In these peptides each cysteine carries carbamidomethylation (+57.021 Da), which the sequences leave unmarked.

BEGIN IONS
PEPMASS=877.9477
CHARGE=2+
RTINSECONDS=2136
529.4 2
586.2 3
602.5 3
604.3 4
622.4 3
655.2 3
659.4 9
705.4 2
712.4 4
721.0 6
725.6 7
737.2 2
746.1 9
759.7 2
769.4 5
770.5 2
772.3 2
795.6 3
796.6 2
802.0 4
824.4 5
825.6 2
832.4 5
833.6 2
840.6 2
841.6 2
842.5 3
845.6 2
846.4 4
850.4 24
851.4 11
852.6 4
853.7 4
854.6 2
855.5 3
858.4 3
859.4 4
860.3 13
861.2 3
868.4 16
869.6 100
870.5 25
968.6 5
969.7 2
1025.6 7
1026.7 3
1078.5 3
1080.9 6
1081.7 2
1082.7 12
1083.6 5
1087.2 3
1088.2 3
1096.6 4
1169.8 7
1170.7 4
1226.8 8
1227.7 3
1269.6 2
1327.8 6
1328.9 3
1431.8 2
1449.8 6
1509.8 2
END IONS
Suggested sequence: YTYTGSGGVPLGGWLAR 0.99
Modifications: none | Monoisotopic mass: 1753.8788 Da | Bonds covered: 11 of 16 | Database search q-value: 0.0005 | Organism: Mycobacterium tuberculosis | Neutral mass: 1753.881 Da | Order not shown by the fragments: Y1-T2, P10-L11, G13-L15, A16-R17
Peak annotations:
* 529.4 = b(4)
* 602.5 = y(5)
* 659.4 = y(6)
* 712.4 = b(7)-H2O
* 746.1 = y(15)++
* 769.4 = b(8)-H2O
* 770.5 = b(8)-H2O iso1
* 858.4 = a(9)
* 868.4 = b(9)-H2O
* 869.6 = y(8)
* 870.5 = y(8) iso1
* 968.6 = y(9)
* 969.7 = y(9) iso1
* 1025.6 = y(10)
* 1026.7 = y(10) iso1
* 1082.7 = y(11)
* 1083.6 = y(11) iso1
* 1096.6 = b(11)
* 1169.8 = y(12)
* 1170.7 = y(12) iso1
* 1226.8 = y(13)
* 1227.7 = y(13) iso1
* 1327.8 = y(14)
* 1328.9 = y(14) iso1
* 1509.8 = b(15)

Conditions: The sample was obtained from Mycobacterium tuberculosis variant bovis BCG. Sample details: strain: BCG; material: membrane vesicles; extract: SDS-PAGE in-gel tryptic digest. The peptides come from proteins digested with trypsin. The instrument in this experiment was LTQ Orbitrap Velos Pro. Expect fragment mass errors of up to 0.5 m/z.